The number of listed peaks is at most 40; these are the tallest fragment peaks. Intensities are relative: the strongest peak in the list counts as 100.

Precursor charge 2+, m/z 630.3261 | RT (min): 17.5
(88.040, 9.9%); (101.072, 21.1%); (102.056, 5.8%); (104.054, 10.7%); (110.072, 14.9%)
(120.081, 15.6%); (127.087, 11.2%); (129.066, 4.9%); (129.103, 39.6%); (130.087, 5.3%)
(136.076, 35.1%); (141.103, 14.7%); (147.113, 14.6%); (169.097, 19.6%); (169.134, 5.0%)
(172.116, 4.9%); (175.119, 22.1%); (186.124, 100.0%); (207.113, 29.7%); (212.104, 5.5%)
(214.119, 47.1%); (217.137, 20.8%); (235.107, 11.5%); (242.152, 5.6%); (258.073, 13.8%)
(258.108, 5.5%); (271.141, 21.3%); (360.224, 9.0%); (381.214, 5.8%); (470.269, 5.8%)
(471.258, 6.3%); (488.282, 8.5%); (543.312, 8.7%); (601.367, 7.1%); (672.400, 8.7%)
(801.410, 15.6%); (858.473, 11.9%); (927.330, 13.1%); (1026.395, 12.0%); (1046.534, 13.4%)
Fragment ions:
imm Q	101.072
imm E	102.056
imm M	104.054
y1-H2O	129.103
y1-NH3	130.087
y1	147.113
a2	186.124
b2	214.119
internal IQ	242.152
internal GEA	258.108
b3	271.141
y3	360.224
y4-NH3	471.258
y4	488.282
y5	601.367
y6	672.400
y8	858.473
y10	1046.534
Call: NVGMGEAIQNVK [high, 99%]
Modified residues: none | Formula: C52H90N16O18S | Mass error: +2.9 ppm | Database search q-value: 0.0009 | Specificity: one end was not made by the enzyme | Order taken from the database: N1-V2, G5-E6, N10-V11

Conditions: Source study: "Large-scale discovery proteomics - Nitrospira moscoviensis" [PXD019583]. The sample under study is from Nitrospira moscoviensis. Sample details: strain: M-1; genome: NZ_CP011801.1; material: cells; medium: NOB mineral salts medium with nitrite; setting: membrane bioreactor, steady state; extract: membrane protein fraction (DDM solubilised). Digestion protease: trypsin. The measurements were made on Q Exactive.